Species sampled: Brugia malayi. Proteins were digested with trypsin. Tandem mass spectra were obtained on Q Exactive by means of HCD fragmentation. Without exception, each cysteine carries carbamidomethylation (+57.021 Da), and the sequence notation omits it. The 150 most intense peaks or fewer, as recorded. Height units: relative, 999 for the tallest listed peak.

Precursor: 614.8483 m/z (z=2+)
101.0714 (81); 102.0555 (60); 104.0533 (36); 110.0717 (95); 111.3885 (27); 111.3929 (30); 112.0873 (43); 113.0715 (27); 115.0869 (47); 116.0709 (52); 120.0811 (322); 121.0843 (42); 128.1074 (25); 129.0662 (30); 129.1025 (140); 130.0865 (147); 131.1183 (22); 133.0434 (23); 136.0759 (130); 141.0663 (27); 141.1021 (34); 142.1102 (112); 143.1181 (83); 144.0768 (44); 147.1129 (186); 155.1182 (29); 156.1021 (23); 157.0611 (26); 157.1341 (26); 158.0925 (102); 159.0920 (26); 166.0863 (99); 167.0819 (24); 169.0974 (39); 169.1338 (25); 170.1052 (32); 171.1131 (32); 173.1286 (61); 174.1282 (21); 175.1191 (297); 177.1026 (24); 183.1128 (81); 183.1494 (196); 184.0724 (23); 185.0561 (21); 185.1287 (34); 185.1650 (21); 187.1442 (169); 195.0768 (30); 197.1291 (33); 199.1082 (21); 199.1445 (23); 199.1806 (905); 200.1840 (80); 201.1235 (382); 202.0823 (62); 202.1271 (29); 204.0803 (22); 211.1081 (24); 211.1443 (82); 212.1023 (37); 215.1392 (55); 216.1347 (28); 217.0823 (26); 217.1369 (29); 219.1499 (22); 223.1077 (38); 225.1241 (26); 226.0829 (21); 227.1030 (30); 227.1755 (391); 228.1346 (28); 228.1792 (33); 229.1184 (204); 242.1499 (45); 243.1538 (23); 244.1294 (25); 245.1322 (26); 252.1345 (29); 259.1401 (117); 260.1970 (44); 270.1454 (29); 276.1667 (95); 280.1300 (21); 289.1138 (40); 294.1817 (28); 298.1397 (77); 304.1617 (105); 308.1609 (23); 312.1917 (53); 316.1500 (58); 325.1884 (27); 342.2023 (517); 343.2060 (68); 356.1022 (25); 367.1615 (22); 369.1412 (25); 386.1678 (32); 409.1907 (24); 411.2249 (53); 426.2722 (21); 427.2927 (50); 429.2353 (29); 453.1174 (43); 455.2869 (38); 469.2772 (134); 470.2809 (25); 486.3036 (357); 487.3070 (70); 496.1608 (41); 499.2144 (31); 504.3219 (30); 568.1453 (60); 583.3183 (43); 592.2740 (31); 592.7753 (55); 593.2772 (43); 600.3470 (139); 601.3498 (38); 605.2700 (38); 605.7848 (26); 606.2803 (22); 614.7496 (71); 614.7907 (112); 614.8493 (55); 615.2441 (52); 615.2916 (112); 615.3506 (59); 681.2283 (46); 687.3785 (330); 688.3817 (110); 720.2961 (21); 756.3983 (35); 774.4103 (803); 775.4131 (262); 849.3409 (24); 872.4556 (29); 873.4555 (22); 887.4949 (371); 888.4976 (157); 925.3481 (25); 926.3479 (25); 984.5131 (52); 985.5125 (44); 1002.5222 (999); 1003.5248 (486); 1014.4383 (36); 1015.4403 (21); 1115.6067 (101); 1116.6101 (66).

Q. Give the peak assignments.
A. 112.0873 [immonium R-NH3] | 158.0925 [y1-NH3] | 173.1286 [internal-LS-CO] | 175.1191 [y1] | 183.1128 [internal-LS-H2O] | 183.1494 [internal-PI-CO] | 184.0724 [internal-SN-H2O] | 187.1442 [internal-IT-CO] | 197.1291 [internal-IT-H2O] | 199.1806 [a2] | 200.1840 [a2 isotope] | 201.1235 [internal-LS] | 202.0823 [internal-SN] | 202.1271 [internal-LS isotope] | 211.1443 [internal-PI] | 212.1023 [internal-NP] | 215.1392 [internal-IT] | 227.1755 [b2] | 228.1792 [b2 isotope] | 229.1184 [internal-LD] | 259.1401 [y2-NH3] | 276.1667 [y2] | 289.1138 [internal-SSN] | 294.1817 [internal-PIT-H2O] | 298.1397 [internal-DLS-H2O] | 312.1917 [internal-PIT] | 316.1500 [internal-DLS] | 325.1884 [internal-NPI] | 342.2023 [b3] | 343.2060 [b3 isotope] | 386.1678 [internal-SSNP] | 427.2927 [a4] | 429.2353 [internal-LDLS] | 455.2869 [b4] | 469.2772 [y4-NH3] | 470.2809 [y4-NH3 isotope] | 486.3036 [y4] | 487.3070 [y4 isotope] | 583.3183 [y5-NH3] | 600.3470 [y5] | 601.3498 [y5 isotope] | 614.8493 [precursor++] | 615.3506 [precursor++ isotope] | 687.3785 [y6] | 688.3817 [y6 isotope] | 756.3983 [y7-H2O] | 774.4103 [y7] | 775.4131 [y7 isotope] | 887.4949 [y8] | 888.4976 [y8 isotope] | 984.5131 [y9-H2O] | 985.5125 [y9-H2O isotope] | 1002.5222 [y9] | 1003.5248 [y9 isotope] | 1115.6067 [y10] | 1116.6101 [y10 isotope]

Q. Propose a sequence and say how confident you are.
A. ILDLSSNPITR
Match probability: 99%